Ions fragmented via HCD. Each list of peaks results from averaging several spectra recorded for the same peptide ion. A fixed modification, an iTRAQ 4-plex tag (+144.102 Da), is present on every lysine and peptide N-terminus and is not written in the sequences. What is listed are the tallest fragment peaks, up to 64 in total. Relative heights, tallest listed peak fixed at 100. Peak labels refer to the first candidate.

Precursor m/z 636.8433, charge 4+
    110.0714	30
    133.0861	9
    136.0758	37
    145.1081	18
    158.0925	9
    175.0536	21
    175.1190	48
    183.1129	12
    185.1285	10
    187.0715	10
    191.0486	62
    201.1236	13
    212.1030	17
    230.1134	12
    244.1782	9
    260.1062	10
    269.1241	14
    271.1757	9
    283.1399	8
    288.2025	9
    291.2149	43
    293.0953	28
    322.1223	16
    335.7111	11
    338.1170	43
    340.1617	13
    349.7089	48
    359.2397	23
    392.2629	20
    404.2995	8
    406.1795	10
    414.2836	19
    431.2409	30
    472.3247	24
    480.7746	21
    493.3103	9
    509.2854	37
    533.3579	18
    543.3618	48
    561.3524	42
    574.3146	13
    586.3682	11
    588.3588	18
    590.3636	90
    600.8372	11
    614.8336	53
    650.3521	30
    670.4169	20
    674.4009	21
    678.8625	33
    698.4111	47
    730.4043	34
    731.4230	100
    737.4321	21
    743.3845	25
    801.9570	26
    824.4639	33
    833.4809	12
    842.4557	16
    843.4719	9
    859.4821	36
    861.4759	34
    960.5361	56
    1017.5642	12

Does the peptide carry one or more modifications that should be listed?
Nope.

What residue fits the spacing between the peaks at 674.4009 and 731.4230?
The peaks are 57.0221 apart, matching glycine (G) with residue mass 57.0215.

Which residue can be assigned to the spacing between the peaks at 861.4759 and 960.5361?
The gap equals 99.0602 and corresponds to valine (V), which has a residue mass of 99.0684.

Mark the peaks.
175.12 = y1+, 288.20 = y2+, 359.24 = y3+, 472.32 = y4+, 543.36 = y5+, 674.40 = y6+, 731.42 = y7+, 859.48 = y8+, 244.18 = b1+, 414.28 = b3+, 561.35 = b4+, 698.41 = b5+, 349.71 = b5++, 861.48 = b6+, 431.24 = b6++, 960.54 = b7+, 480.77 = b7++, 1017.56 = b8+, 509.29 = b8++, 614.83 = b10++, 650.35 = b11++, 678.86 = b12++, 743.38 = b13++, 158.09 = y1-NH3+, 271.18 = y2-NH3+, 533.36 = a4+, 670.42 = a5+, 833.48 = a6+, 183.11 = internal-VT-H2O, 185.13 = internal-AL, 187.07 = internal-GE, 201.12 = internal-VT, 212.10 = internal-PN, 230.11 = internal-TQ, 260.11 = internal-GMA, 269.12 = internal-GPN, 283.14 = internal-PNA, 340.16 = internal-GPNA, 110.07 = immonium H, 136.08 = immonium Y, 145.11 = cleaved tag

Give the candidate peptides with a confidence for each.
1) VIGFHYVGPNAGEVTQGMALALR 0.99

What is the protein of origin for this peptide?
Thioredoxin reductase (TRXR, P61076), residues 548 to 570.

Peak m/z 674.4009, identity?
The signal at m/z 674.4009 is annotated y6+: the last 6 residues (MALALR), charge 1+.

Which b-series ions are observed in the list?
b1, b3, b4, b5, b6, b7, b8, b10, b11, b12 and b13.

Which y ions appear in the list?
y1, y2, y3, y4, y5, y6, y7 and y8.